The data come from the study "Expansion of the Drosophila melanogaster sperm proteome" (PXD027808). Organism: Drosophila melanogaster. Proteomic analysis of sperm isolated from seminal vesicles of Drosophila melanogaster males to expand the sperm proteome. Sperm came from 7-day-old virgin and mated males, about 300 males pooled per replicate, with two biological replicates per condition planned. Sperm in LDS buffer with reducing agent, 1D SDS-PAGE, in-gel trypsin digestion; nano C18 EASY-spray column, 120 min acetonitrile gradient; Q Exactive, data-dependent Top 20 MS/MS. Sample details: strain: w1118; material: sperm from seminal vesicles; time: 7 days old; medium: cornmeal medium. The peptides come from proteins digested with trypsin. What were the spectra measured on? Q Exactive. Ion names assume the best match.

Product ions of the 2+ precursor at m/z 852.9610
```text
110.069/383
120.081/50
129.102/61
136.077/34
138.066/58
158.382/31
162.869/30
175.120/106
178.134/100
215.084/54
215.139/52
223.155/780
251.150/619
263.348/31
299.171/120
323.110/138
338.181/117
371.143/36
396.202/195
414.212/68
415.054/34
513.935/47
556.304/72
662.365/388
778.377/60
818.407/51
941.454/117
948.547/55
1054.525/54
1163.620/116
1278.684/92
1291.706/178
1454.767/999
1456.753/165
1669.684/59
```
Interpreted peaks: 110.07 immonium H, 120.08 immonium F, 136.08 immonium Y, 175.12 y1, 223.16 a2, 251.15 b2, 396.20 b3-H2O, 414.21 b3, 948.55 y8, 1163.62 y10, 1291.71 y11, 1454.77 y12
Proposed peptide: HIYQTNASFIELIR (probable)
Formula: C78H121N21O22
Calculated monoisotopic mass: 1703.8995 Da
Intensity explained: 65%
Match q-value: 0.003
Protein match: Dynein heavy chain at 62B (Dhc62B, Q7KVA7)
Protein's organism: Drosophila melanogaster